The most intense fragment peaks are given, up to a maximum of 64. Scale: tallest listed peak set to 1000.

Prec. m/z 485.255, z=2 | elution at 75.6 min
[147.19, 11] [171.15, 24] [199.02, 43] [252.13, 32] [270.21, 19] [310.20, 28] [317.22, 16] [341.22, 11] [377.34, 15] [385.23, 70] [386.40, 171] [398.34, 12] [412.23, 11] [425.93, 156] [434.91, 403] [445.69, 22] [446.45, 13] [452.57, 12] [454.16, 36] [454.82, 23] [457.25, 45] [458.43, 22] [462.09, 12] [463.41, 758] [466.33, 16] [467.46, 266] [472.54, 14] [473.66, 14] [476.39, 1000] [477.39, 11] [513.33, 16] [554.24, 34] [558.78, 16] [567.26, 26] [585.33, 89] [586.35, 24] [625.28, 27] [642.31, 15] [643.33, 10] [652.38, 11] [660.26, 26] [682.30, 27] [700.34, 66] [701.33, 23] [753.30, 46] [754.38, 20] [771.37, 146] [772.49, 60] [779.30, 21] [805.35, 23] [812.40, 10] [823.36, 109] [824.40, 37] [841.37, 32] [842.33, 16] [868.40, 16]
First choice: TPADKFYK
How sure: 99%
PTMs: none
Molecular formula: C46H68N10O13
Matched intensity: 63%
Bonds covered: 7 of 7
Precursor neutral mass: 968.495 Da
Annotation:
[147.19, 11][unknown] [171.15, 24][a2] [199.02, 43][b2] [252.13, 32][b3-H2O] [270.21, 19][unknown] [310.20, 28][y2] [317.22, 16][unknown] [341.22, 11][unknown] [377.34, 15][unknown] [385.23, 70][b4] [386.40, 171][y6++] [398.34, 12][unknown] [412.23, 11][unknown] [425.93, 156][y7-H2O++] [434.91, 403][y7++] [445.69, 22][unknown] [446.45, 13][unknown] [452.57, 12][unknown] [454.16, 36][unknown] [454.82, 23][unknown] [457.25, 45][y3] [458.43, 22][unknown] [462.09, 12][unknown] [463.41, 758][unknown] [466.33, 16][unknown] [467.46, 266][unknown] [472.54, 14][unknown] [473.66, 14][unknown] [476.39, 1000][precursor-H2O++] [477.39, 11][unknown] [513.33, 16][unknown] [554.24, 34][unknown] [558.78, 16][unknown] [567.26, 26][y4-H2O] [585.33, 89][y4] [586.35, 24][y4 13C] [625.28, 27][unknown] [642.31, 15][unknown] [643.33, 10][unknown] [652.38, 11][unknown] [660.26, 26][b6] [682.30, 27][y5-H2O] [700.34, 66][y5] [701.33, 23][y5 13C] [753.30, 46][y6-H2O] [754.38, 20][unknown] [771.37, 146][y6] [772.49, 60][y6 13C] [779.30, 21][unknown] [805.35, 23][b7-H2O] [812.40, 10][unknown] [823.36, 109][b7] [824.40, 37][b7 13C] [841.37, 32][unknown] [842.33, 16][unknown] [868.40, 16][unknown]

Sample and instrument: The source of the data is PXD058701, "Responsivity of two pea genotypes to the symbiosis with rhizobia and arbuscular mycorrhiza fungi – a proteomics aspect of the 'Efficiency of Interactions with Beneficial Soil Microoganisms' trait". Organism: Lathyrus oleraceus. Experimental condition: strain: k-3358 (low responsive); material: root; treatment: Rhizobium leguminosarum bv. viciae RCAM 1026 + arbuscular mycorrhizal fungi; time: 4 weeks growth; medium: non-sterile soil. The digest was prepared with trypsin. The peptide ions were fragmented by CID; the mass spectrometer was LTQ Orbitrap. Expect fragment mass errors of up to 0.5 m/z.